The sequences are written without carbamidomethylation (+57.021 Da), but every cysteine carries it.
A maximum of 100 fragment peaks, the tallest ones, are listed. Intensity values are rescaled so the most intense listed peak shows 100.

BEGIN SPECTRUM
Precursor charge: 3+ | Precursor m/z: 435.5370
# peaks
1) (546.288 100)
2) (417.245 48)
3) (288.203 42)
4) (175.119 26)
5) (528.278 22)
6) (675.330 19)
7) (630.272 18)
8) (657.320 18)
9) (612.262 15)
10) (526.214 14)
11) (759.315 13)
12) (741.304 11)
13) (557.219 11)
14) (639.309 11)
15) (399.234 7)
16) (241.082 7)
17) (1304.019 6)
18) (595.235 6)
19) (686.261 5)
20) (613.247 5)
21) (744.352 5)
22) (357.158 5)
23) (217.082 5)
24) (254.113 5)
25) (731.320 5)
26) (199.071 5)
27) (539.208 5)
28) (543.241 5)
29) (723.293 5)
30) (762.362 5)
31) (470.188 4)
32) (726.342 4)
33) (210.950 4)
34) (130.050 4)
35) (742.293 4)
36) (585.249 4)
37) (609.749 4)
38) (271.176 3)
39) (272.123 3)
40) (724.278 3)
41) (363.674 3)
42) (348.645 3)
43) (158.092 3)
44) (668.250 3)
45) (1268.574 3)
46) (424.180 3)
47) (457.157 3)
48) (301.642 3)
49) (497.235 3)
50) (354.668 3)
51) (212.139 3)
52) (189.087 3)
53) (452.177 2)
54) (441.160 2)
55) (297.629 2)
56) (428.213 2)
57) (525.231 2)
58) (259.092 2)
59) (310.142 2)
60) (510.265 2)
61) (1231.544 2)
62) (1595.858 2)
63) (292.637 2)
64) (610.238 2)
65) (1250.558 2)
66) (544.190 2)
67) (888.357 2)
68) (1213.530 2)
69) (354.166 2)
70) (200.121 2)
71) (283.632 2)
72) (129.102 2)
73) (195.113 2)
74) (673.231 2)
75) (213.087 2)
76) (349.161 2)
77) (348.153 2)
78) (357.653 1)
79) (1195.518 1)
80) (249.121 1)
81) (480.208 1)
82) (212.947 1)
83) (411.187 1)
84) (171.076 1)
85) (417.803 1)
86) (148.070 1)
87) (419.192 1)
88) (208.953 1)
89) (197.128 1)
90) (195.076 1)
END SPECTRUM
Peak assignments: b1 130.050, y1-NH3 158.092, y1 175.119, y3-H2O^2 200.121, internal-EE-H2O 241.082, internal-EE 259.092, y3-H2O 399.234, y3 417.245, y4-H2O 528.278, y4 546.288, b5-H2O 612.262, b5-NH3 613.247, b5 630.272, y5-H2O 657.320, y5 675.330, a6 731.320, b6-H2O 741.304, b6-NH3 742.293, b6 759.315, b7 888.357
Candidate sequences:
1. (fo)-TKENEEELER [very low]
2. T(fo)KENEEELER [very low]
3. (fo)-TKENEEEELR [very low]

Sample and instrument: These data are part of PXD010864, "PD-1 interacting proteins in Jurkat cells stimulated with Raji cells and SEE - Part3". The origin of the sample is Homo sapiens. The sample: strain: Jurkat T cells with Raji B cells; material: cell lysate; extract: Strep-Tactin affinity purification of PD-1 complexes. The enzyme used for digestion was trypsin. The data come from Orbitrap Fusion Lumos. Charge deconvolution was applied to those fragments whose charge was readable.